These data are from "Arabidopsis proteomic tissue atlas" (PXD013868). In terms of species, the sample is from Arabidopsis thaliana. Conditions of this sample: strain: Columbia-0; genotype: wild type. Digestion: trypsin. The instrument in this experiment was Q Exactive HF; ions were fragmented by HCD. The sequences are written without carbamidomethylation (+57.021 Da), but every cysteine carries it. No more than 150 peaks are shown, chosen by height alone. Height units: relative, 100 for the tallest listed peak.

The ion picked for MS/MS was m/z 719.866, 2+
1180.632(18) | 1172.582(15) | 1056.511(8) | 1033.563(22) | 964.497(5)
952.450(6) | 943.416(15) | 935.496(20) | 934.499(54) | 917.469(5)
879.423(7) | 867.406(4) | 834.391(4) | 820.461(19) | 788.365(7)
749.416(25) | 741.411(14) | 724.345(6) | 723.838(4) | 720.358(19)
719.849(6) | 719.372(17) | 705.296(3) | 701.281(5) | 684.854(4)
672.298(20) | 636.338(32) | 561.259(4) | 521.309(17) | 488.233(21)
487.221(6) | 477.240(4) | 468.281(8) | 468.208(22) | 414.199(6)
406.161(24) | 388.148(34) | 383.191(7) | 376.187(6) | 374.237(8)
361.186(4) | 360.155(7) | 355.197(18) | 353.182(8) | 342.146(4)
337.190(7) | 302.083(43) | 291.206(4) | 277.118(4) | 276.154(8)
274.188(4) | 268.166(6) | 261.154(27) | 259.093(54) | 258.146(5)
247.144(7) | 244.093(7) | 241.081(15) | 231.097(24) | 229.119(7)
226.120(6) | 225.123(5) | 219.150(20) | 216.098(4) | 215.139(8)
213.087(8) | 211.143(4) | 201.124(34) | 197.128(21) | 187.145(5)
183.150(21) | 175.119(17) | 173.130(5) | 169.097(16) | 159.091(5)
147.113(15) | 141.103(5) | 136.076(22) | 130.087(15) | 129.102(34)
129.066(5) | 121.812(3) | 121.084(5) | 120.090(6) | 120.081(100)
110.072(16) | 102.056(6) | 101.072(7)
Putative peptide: EEFVNAIDFINK (confident)
Intensity explained: 57%
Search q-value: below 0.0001
Neutral mass: 1437.717 Da
What each peak is:
120.08 → imm. F
259.09 → b2
934.50 → y8
201.12 → int. ID-CO
129.10 → y1-H2O
388.15 → b3-H2O
636.34 → y5
261.15 → y2
749.42 → y6
231.10 → a2
406.16 → b3
1033.56 → y9
219.15 → int. FV-CO
672.30 → b6-H2O
935.50 → y8 isotope
820.46 → y7
1180.63 → y10
521.31 → y4
241.08 → b2-H2O
147.11 → y1
130.09 → y1-NH3
374.24 → y3
247.14 → int. FV
229.12 → int. ID
487.22 → b4-H2O
414.20 → int. NAID
376.19 → int. EFV
102.06 → a1
121.08 → imm. F isotope
917.47 → y8-NH3
361.19 → int. FVN
277.12 → int. EF